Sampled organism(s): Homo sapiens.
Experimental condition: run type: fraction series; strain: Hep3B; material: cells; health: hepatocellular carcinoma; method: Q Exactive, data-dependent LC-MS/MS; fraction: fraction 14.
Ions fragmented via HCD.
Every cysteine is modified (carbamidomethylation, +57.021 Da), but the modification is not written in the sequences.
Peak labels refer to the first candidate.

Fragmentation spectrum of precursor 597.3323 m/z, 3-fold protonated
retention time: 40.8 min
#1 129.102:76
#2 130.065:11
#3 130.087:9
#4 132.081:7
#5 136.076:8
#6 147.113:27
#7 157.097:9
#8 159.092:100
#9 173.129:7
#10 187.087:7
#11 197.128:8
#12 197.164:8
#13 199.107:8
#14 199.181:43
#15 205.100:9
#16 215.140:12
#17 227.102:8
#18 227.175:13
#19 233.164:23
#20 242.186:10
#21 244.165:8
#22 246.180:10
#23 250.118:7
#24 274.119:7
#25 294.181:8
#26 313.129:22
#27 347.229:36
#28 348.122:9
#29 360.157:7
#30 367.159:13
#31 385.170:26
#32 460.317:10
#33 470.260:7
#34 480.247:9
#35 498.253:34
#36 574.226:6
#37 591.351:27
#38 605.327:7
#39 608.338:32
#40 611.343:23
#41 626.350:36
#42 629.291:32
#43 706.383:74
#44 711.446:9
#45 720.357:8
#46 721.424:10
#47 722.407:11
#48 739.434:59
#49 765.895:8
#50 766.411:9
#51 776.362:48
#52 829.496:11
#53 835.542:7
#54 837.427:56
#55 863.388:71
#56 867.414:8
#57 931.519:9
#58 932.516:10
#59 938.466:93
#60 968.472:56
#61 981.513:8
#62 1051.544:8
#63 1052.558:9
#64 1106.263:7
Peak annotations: y1 147.113, y2 246.180, y3 347.229, y4 460.317, y5 591.351, y6 706.383, y7 837.427, y8 938.466, y9 1051.544, b2 242.186, b6 626.350, b7 739.434, y1-H2O 129.102, y1-NH3 130.087, y14-H2O++ 765.895, b6-H2O 608.338, b7-H2O 721.424, b7-NH3 722.407, internal TMD 348.122, internal DML 360.157, internal PEGT 385.170, internal PEGTI 498.253, internal PEGTIL 611.343
Proposed peptide: KIPEGTILTMDMLTVK
Posterior probability: 99%
Close rivals: none
Modifications: none; Theoretical neutral mass: 1788.9729 Da; Error: +1.2 ppm; Bonds covered: 11 of 15; Measured neutral mass: 1788.975 Da